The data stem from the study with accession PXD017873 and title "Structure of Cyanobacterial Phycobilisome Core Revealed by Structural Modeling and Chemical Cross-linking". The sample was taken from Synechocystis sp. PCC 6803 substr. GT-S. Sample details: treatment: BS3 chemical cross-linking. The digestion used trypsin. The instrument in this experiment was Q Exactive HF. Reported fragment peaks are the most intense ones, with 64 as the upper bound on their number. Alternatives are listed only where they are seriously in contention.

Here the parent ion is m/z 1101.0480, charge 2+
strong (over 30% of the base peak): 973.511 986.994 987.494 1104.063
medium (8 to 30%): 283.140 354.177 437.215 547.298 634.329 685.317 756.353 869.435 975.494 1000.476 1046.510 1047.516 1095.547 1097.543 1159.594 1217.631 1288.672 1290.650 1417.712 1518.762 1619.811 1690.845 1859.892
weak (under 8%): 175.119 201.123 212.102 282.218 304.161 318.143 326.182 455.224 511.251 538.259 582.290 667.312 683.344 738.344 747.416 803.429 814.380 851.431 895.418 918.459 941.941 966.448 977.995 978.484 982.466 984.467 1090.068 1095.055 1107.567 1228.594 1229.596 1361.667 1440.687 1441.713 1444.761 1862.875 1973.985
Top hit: EVPGGAATTEALMPELSPQFR - very high
Modifications: none
Calculated monoisotopic mass: 2200.0834 Da
Mass error: -0.9 ppm
Cleavages seen: 13 of 20
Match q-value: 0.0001
Protein: Pyridine nucleotide-disulfide oxidoreductase domain-containing protein 2 (crtO, Q55808)
Position in protein: 36-56
Protein's organism: Synechocystis sp.
Observed mass: 2200.081 Da
Labelled peaks: y1 at 175.12; a2 at 201.12; int. PGG at 212.10; int. PGGA at 283.14; int. PGGAA at 354.18; int. PGGAAT at 455.22; b6 at 511.25; y4 at 547.30; b7 at 582.29; y5 at 634.33; b8 at 683.34; y6 at 747.42; b10-H2O at 895.42; b11-H2O at 966.45; y8 at 973.51; y19-H2O++ at 978.00; y19-NH3++ at 978.48; b11 at 984.47; y19++ at 986.99; y19++ isotope at 987.49; b12 at 1097.54; y10 at 1217.63; b13 at 1228.59; b13 isotope at 1229.60; y11 at 1288.67; y12 at 1417.71; y13 at 1518.76; y14 at 1619.81; y15 at 1690.85; b19-NH3 at 1862.88